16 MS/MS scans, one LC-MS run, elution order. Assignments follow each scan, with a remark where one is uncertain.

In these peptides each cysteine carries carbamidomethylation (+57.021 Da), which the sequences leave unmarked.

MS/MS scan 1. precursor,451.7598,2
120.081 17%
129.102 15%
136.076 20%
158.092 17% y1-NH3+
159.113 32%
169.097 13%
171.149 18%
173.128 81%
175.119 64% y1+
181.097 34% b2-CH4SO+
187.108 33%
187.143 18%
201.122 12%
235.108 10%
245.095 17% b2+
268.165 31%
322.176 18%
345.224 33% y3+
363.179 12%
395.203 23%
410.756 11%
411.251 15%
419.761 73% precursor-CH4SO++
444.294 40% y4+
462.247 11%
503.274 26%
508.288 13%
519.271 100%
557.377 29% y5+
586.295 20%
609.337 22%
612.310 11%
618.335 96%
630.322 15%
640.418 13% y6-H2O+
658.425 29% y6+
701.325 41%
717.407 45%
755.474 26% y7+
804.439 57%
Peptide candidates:
#1 M[+15.9949]PTIVGIR	firm
PTMs: oxidation on M1

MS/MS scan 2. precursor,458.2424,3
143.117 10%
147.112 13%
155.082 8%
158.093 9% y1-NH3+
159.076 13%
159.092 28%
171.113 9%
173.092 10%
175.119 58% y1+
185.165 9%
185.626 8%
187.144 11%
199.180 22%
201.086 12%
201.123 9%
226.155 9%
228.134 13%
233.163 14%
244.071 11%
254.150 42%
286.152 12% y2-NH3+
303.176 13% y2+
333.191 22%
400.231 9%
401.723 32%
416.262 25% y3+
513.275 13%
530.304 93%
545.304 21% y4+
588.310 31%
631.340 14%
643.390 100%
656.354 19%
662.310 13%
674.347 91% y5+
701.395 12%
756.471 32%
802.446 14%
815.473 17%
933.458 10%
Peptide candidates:
#1 EILASNAEELQR	good
PTMs: none

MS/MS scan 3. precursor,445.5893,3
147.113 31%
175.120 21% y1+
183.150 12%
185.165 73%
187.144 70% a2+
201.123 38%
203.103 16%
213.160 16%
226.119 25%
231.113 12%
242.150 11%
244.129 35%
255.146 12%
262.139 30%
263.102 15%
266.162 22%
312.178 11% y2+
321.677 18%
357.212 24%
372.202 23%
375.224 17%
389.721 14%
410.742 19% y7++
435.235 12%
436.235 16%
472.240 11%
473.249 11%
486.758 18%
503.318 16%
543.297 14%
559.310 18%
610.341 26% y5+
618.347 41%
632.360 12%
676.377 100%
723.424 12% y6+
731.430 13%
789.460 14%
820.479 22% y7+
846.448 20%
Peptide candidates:
#1 TLQATPLNAIHR	good
PTMs: none

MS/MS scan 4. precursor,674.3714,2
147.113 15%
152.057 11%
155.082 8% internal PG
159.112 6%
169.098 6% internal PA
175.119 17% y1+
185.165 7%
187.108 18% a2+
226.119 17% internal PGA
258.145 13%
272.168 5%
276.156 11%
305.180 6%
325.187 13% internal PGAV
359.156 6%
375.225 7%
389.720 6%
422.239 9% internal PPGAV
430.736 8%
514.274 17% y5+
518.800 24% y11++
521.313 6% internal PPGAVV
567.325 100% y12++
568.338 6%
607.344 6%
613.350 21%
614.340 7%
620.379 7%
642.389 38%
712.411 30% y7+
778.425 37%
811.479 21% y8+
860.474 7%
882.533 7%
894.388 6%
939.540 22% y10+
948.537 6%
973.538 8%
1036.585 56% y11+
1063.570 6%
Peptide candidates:
#1 DVPPGAVVVGNPAR	firm
PTMs: none

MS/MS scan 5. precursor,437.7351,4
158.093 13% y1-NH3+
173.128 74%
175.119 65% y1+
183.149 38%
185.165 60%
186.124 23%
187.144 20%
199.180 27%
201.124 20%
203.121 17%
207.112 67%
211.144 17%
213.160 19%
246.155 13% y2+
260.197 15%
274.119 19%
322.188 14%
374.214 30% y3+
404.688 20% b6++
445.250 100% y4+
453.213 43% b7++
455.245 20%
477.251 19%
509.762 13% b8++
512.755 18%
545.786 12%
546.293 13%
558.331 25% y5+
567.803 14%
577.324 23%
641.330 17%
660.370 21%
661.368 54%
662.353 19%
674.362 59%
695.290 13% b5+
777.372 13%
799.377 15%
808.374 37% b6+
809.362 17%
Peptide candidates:
#1 YHHEQLPLATIAQAR	firm
PTMs: none

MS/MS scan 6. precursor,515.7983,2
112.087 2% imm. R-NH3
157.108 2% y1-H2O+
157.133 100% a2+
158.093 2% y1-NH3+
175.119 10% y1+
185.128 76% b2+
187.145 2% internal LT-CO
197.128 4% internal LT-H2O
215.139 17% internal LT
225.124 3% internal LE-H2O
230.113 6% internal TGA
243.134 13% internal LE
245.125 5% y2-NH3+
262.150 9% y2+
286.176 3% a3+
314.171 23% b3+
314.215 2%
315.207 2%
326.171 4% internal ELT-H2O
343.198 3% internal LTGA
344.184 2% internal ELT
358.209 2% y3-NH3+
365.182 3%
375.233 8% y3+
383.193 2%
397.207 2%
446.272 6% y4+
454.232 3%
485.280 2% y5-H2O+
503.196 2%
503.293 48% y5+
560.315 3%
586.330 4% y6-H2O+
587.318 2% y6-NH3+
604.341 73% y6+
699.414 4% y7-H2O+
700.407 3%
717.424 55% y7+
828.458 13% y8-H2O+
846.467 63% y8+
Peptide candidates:
#1 ALELTGAISR	firm
PTMs: none

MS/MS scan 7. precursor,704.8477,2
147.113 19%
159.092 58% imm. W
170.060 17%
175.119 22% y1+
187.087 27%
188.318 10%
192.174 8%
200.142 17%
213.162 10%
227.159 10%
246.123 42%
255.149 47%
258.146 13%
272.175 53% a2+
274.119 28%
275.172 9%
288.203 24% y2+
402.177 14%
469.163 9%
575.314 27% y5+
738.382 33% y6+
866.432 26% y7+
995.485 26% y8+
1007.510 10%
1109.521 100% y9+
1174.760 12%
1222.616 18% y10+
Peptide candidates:
#1 WLNEQYGTEIR	firm
PTMs: none

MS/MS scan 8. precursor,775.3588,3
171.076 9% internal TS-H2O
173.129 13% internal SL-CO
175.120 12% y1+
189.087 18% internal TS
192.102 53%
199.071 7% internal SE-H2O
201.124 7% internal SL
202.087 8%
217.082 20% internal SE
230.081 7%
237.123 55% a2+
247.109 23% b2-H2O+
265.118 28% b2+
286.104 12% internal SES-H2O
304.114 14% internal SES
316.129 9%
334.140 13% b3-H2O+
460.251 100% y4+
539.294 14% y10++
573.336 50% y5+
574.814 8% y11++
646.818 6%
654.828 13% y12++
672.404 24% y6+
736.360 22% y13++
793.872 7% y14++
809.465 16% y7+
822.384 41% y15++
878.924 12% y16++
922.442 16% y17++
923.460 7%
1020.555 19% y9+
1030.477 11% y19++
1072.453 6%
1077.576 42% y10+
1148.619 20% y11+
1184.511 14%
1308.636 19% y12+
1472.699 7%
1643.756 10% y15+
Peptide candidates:
#1 YTSESLGDYCAGPNHVLPTSR	firm
PTMs: only the fixed ones

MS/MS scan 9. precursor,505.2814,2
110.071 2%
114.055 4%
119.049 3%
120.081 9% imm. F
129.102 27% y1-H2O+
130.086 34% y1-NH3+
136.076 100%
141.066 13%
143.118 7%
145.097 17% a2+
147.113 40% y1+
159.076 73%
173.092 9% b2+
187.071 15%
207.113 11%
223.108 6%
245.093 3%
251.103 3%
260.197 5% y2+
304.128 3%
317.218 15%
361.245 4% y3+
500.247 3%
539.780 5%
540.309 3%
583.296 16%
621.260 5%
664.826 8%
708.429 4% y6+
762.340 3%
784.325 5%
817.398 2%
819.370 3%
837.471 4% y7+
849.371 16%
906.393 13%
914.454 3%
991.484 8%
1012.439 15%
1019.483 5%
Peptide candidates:
#1 TAEFTVTLK	firm
PTMs: none

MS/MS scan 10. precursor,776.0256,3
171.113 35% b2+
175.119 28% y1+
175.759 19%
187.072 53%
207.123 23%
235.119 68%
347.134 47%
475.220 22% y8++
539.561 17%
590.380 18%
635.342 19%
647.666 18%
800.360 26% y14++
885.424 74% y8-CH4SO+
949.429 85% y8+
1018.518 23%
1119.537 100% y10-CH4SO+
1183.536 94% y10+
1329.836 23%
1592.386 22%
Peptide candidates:
#1 LGLGEEQDAMVPHPCEGM[+15.9949]IAR	good
PTMs: oxidation on M18

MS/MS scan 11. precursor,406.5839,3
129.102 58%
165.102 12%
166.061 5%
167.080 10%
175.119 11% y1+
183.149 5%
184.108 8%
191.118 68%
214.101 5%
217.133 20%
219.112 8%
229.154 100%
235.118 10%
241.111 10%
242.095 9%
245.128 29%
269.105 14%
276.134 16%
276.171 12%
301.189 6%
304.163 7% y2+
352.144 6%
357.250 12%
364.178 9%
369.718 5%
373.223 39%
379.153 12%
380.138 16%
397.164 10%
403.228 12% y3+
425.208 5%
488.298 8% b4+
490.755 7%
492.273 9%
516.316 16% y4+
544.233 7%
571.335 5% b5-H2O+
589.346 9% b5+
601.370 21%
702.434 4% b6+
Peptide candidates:
#1 RIFATILVER	good
PTMs: none

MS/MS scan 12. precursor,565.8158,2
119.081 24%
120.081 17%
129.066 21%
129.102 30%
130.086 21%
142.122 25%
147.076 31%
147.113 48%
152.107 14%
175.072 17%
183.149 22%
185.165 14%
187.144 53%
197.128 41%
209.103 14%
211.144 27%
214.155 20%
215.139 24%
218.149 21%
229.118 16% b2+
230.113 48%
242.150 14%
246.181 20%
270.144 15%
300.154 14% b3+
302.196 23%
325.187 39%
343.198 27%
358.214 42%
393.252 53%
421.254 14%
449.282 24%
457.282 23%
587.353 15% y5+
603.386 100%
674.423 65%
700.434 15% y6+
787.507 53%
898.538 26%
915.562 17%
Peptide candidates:
#1 IDAMLAIVER	good
PTMs: none
Apparently also in the isolation window: LTQLAPIFVK [z=2] - 147.113: y1+ | 215.139: b2+ | 246.181: y2+ | 343.198: b3+ | 393.252: y3+ | 603.386: y5+ | 674.423: y6+ | 787.507: y7+ | 915.562: y8+

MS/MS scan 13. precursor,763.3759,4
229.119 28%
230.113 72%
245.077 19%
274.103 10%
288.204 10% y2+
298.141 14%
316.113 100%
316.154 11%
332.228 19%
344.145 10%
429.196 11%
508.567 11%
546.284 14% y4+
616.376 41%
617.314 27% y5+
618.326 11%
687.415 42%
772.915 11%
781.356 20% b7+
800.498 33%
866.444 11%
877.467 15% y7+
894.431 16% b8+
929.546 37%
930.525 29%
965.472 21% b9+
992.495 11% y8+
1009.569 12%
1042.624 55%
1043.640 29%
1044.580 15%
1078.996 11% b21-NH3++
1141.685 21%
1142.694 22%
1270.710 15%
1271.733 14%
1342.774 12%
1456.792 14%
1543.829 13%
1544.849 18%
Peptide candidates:
#1 NAESHLELAEASASQHAQALDLFAEELR	good
PTMs: none

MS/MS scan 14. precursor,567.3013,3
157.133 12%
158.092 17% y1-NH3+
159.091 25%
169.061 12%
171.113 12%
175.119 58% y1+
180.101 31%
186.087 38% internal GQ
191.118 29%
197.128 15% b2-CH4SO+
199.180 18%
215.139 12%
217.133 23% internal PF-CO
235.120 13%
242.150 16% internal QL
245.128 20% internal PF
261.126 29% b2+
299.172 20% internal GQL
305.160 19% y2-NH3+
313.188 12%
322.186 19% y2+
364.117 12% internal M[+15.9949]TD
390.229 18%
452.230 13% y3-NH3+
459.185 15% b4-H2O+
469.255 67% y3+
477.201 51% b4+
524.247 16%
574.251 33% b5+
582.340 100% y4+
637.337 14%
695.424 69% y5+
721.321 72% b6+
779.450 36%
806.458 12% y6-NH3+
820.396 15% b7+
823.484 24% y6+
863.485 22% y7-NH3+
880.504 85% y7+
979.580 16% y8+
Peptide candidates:
#1 IM[+15.9949]TDPFVGQLIFFR	firm
PTMs: oxidation on M2

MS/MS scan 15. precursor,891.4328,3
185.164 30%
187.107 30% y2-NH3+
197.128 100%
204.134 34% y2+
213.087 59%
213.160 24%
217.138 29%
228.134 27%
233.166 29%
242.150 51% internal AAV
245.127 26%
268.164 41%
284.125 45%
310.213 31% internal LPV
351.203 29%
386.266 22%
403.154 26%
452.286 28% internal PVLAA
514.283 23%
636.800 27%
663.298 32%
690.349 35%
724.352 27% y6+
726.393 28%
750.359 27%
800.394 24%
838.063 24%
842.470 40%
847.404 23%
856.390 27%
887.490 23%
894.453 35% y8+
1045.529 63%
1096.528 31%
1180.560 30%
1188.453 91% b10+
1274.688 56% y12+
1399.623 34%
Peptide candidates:
#1 DGCGFVHWDNPLPVLAAVVEYEGK	tentative

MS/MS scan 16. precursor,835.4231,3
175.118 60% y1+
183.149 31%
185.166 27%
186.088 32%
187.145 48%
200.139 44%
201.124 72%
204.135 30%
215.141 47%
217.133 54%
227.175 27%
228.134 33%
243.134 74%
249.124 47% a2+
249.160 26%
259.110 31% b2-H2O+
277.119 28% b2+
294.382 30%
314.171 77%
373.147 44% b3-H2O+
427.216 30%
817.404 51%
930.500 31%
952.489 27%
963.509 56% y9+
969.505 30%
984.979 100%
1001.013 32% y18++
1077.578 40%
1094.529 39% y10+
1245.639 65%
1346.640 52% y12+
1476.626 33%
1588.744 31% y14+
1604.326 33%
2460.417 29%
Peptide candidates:
#1 EFNISVLLIEHDMSLVMGVSDR	good
PTMs: none

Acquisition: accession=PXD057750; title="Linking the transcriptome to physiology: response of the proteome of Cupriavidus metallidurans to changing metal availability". Taxonomy: Cupriavidus metallidurans CH34. Sample details: medium: Tris-buffered mineral salt medium with sodium gluconate. Protein cleavage by trypsin. Mass spectrometer Orbitrap Exploris 480, fragmentation HCD.